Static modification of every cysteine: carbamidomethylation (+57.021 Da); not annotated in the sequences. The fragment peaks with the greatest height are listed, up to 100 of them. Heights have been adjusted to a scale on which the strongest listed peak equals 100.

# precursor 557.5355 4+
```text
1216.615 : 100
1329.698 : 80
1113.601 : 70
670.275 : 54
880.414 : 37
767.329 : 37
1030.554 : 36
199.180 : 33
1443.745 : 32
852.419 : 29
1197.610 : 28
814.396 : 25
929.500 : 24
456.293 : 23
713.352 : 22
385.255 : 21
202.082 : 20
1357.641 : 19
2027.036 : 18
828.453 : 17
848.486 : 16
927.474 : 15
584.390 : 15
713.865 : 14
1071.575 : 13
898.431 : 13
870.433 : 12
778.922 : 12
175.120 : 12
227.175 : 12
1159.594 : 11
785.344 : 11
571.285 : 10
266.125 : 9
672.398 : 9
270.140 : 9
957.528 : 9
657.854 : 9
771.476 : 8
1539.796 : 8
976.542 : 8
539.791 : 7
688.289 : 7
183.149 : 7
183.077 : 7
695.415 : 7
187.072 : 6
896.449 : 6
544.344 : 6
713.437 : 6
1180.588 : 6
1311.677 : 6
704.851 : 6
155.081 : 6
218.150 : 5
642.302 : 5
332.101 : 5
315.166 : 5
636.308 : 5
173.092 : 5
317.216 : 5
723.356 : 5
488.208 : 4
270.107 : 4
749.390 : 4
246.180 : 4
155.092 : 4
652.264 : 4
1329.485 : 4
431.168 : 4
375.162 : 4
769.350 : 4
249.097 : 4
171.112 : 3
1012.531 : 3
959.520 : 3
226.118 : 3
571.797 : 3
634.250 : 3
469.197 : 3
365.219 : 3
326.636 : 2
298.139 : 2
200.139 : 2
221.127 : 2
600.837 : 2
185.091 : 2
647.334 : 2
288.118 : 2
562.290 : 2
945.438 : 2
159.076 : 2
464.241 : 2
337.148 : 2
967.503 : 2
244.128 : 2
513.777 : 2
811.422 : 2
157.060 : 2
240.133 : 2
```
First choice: EASERDPILGETTDEKAPLR, probability 99%
Chemical formula: C93H155N27O36
Error: +0.0 ppm
From protein: Sodium/calcium exchanger membrane region domain-containing protein (NEMVEDRAFT_v1g214543, A7SMH8)
Protein's organism: Nematostella vectensis
Measured neutral mass: 2226.113 Da
Order not shown by the fragments: E1-A2, E4-D6, P18-L19
Fragment assignments: y_1 +R (175.120), y_3 +PL (385.255), y_4 +A (456.293), y_5 +K (584.390), y_6 +E (713.437), y_7 +D (828.453), y_8 +T (929.500), y_9 +T (1030.554), y_10 +E (1159.594), y_11 +G (1216.615), y_12 +L (1329.698), y_17 3+ (647.334), y_18 +S (2027.036), b_3 +EAS (288.118), b_6 +ERD (688.289), b_7 +P (785.344), b_8 +I (898.431), y_6-H2O (695.415), y_7-NH3 (811.422), y_9-H2O (1012.531), y_12-H2O (1311.677), b_2-H2O (183.077), b_3-H2O (270.107), b_6-H2O (670.275), b_7-H2O (767.329), b_8-H2O (880.414), a_2 (173.092), a_8 (870.433), internal-AS (159.076), internal-LG (171.112), internal-GE (187.072), internal-IL-CO (199.180), internal-KA (200.139), internal-IL (227.175), internal-SERD (488.208)

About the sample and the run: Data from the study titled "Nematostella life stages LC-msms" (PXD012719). The analysed material came from Nematostella vectensis. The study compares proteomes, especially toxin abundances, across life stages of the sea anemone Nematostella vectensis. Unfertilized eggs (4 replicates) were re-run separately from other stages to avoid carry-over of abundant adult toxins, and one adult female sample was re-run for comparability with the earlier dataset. Protease: trypsin. MS/MS acquired on Q Exactive. Peaks come from MaxQuant's processed lists, in which most multiply charged fragments are given as 1+.